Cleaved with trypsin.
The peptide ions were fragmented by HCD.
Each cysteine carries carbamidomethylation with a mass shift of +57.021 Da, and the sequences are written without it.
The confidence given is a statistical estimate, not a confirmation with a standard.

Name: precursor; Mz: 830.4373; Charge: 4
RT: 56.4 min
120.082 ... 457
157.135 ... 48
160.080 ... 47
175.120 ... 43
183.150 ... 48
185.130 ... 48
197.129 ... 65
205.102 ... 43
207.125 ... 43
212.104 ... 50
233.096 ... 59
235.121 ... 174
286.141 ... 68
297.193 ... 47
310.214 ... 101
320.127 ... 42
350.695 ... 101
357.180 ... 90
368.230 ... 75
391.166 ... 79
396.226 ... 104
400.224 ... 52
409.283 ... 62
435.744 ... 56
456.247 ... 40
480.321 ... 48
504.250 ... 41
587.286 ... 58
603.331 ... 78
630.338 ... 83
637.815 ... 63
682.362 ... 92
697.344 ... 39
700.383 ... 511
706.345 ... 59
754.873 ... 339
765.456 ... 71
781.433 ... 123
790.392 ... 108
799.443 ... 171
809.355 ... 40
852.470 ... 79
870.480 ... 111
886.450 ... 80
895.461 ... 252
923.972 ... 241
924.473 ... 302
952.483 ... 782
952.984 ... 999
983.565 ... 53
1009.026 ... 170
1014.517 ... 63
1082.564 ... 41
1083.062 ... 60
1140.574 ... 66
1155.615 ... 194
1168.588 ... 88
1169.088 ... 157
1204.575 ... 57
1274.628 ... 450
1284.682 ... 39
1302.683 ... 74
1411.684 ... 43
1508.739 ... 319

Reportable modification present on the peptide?
No, there is none to report.

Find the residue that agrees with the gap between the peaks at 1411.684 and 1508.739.
The residue matching the gap of 97.055 is proline (P), residue mass 97.053.

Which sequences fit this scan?
#1 MTGTPVLVALGDFLGGPLAPHPYQGEPPSMLR - secure

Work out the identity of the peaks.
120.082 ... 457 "F immonium"
157.135 ... 48 "internal AL-CO"
160.080 ... 47 "unknown"
175.120 ... 43 "y1"
183.150 ... 48 "unknown"
185.130 ... 48 "internal AL"
197.129 ... 65 "internal PV"
205.102 ... 43 "a2"
207.125 ... 43 "internal PH-CO"
212.104 ... 50 "internal GGP"
233.096 ... 59 "b2"
235.121 ... 174 "internal PH"
286.141 ... 68 "internal LGD"
297.193 ... 47 "unknown"
310.214 ... 101 "internal PVL"
320.127 ... 42 "internal GDF"
350.695 ... 101 "y6^2"
357.180 ... 90 "internal TGTP"
368.230 ... 75 "unknown"
391.166 ... 79 "b4"
396.226 ... 104 "unknown"
400.224 ... 52 "unknown"
409.283 ... 62 "internal PVLV"
435.744 ... 56 "unknown"
456.247 ... 40 "unknown"
480.321 ... 48 "internal PVLVA"
504.250 ... 41 "unknown"
587.286 ... 58 "b6"
603.331 ... 78 "y5"
630.338 ... 83 "unknown"
637.815 ... 63 "y11^2"
682.362 ... 92 "b7-H2O"
697.344 ... 39 "y12-H2O^2"
700.383 ... 511 "unknown"
706.345 ... 59 "y12^2"
754.873 ... 339 "y13^2"
765.456 ... 71 "unknown"
781.433 ... 123 "b8-H2O"
790.392 ... 108 "y14^2"
799.443 ... 171 "b8"
809.355 ... 40 "unknown"
852.470 ... 79 "b9-H2O"
870.480 ... 111 "b9"
886.450 ... 80 "y8"
895.461 ... 252 "y16^2"
923.972 ... 241 "y17^2"
924.473 ... 302 "y17^2 isotope"
952.483 ... 782 "y18^2"
952.984 ... 999 "y18^2 isotope"
983.565 ... 53 "b10"
1009.026 ... 170 "y19^2"
1014.517 ... 63 "y9"
1082.564 ... 41 "y20^2"
1083.062 ... 60 "y20^2 isotope"
1140.574 ... 66 "unknown"
1155.615 ... 194 "b12"
1168.588 ... 88 "y22^2"
1169.088 ... 157 "y22^2 isotope"
1204.575 ... 57 "unknown"
1274.628 ... 450 "y11"
1284.682 ... 39 "b13-H2O"
1302.683 ... 74 "b13"
1411.684 ... 43 "y12"
1508.739 ... 319 "y13"

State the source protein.
Kelch-like protein 42 (KLHL42, Q9P2K6), residues 190 to 221.